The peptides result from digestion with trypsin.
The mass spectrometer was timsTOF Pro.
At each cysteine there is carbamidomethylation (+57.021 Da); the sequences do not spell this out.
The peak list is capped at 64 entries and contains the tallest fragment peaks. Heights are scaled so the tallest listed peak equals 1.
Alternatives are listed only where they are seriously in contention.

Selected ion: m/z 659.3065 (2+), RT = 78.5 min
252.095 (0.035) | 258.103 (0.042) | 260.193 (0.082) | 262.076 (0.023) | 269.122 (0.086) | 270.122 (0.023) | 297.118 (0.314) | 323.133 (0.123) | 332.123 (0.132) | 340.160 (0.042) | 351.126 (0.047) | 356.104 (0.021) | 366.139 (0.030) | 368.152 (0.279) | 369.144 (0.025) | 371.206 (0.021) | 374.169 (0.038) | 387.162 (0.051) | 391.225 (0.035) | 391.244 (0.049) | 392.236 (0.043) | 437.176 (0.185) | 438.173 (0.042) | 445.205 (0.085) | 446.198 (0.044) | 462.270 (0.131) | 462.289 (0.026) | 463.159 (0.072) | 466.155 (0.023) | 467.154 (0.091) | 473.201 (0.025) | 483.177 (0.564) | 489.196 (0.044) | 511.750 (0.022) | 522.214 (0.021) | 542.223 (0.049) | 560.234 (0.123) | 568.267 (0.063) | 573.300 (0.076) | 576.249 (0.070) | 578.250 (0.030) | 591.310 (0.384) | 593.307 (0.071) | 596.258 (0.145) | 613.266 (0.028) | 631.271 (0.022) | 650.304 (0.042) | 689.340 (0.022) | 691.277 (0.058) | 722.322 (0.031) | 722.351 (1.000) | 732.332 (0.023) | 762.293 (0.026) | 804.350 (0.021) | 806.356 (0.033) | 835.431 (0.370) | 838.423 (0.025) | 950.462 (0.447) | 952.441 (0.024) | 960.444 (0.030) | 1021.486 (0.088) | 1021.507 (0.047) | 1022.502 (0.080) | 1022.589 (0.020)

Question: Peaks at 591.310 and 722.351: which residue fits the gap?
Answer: Delta = 131.041; match: methionine (M) (residue mass 131.040).

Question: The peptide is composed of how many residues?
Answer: 12 residues.

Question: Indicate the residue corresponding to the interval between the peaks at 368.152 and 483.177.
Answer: Gap of 115.025 observed, consistent with residue mass 115.027 for aspartate (D).

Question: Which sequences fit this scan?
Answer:
* [Gln->pyro-Glu]-QNAADIMEAMLK: very high

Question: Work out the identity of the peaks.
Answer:
- 260.193: y_2
- 462.270: y_4
- 591.310: y_5
- 722.351: y_6
- 835.431: y_7
- 950.462: y_8
- 1021.507: y_9
- 297.118: b_3
- 368.152: b_4
- 483.177: b_5
- 596.258: b_6
- 573.300: y_5-H2O
- 351.126: b_4-NH3
- 466.155: b_5-NH3
- 578.250: b_6-H2O
- 269.122: a_3
- 340.160: a_4
- 568.267: a_6
- 650.304: prec-H2O²⁺
- 332.123: int(MEA)
- 374.169: int(IME)
- 445.205: int(IMEA)
- 463.159: int(MEAM)
- 489.196: int(DIME)

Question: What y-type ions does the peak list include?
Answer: y2, y4, y5, y6, y7, y8 and y9.